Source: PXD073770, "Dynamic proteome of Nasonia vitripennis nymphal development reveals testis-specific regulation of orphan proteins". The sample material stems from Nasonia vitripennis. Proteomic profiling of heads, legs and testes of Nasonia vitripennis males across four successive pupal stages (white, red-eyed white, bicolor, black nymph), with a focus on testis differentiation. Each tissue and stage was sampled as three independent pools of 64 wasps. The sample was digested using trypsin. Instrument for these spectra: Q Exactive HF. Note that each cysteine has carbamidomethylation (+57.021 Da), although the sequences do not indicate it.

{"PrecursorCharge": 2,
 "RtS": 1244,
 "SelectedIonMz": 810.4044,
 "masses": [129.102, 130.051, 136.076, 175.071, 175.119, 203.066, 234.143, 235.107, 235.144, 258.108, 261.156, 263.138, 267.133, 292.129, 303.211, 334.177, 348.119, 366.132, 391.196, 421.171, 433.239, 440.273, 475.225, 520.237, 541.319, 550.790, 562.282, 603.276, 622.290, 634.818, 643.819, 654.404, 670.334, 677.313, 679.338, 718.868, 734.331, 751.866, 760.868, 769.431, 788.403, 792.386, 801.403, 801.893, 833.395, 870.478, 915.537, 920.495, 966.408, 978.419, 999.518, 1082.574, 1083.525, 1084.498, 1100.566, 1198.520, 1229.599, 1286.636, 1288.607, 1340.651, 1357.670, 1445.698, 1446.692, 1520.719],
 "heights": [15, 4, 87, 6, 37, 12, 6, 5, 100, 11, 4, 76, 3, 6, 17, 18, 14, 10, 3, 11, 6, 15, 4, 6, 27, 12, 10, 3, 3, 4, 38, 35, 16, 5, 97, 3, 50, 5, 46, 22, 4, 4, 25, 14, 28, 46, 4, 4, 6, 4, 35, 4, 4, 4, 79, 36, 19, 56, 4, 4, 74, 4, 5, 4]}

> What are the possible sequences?
VYAGETETDITHKR (secure)

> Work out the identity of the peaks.
136.076: imm. Y
175.119: y1
235.107: internal-YA
235.144: a2
258.108: internal-AGE
263.138: b2
292.129: internal-YAG
303.211: y2
334.177: b3
391.196: b4
421.171: internal-YAGE
440.273: y3
520.237: b5
541.319: y4
550.790: y9++
603.276: b6-H2O
634.818: y11-H2O++
643.819: y11++
654.404: y5
670.334: y12-H2O++
679.338: y12++
751.866: y13-H2O++
760.868: y13++
769.431: y6
801.403: precursor-H2O++
801.893: precursor-NH3++
870.478: y7
966.408: b9
999.518: y8
1100.566: y9
1229.599: y10
1286.636: y11
1340.651: y12-NH3
1357.670: y12
1445.698: b13
1446.692: b13 isotope
1520.719: y13